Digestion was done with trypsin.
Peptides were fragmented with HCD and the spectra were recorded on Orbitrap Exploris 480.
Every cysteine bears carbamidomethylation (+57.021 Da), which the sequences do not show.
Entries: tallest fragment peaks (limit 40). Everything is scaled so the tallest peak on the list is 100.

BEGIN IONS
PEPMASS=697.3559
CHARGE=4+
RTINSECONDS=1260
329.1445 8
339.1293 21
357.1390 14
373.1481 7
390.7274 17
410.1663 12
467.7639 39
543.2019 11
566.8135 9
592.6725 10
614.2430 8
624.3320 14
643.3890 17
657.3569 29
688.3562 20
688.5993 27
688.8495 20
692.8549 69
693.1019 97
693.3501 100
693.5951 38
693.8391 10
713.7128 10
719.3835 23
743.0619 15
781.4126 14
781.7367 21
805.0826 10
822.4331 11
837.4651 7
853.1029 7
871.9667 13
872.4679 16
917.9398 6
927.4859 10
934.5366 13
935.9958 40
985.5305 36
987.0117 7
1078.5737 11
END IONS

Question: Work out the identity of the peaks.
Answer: y6 = 643.3890 | y7^2 = 390.7274 | y8 = 837.4651 | y9^2 = 467.7639 | y11^2 = 566.8135 | y15^2 = 822.4331 | y16^2 = 871.9667 | y17^2 = 935.9958 | y17^3 = 624.3320 | y18^2 = 985.5305 | y18^3 = 657.3569 | y19^2 = 1078.5737 | y19^3 = 719.3835 | y20^3 = 743.0619 | y22^3 = 805.0826 | y24^3 = 853.1029 | y17-NH3^2 = 927.4859 | b4-NH3 = 357.1390 | b6-NH3 = 543.2019 | b7-NH3 = 614.2430 | b17-H2O^2 = 917.9398 | prec-H2O^4 = 692.8549 | prec-NH3^4 = 693.1019 | internal-DAW = 373.1481 | prec-NH3^4+i = 693.3501 | prec-NH3^4+2i = 693.5951 | y16^2+i = 872.4679

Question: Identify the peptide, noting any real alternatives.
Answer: QTGSADAWVQVERPEPTPGHGQALVR
Posterior probability: 0.99

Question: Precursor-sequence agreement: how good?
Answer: Theory gives m/z 697.3547; the error is then +1.8 ppm.

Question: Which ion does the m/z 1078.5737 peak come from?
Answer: The ion y19^2 gives the peak at m/z 1078.5737; it corresponds to the last 19 residues (WVQVERPEPTPGHGQALVR), charge 2+.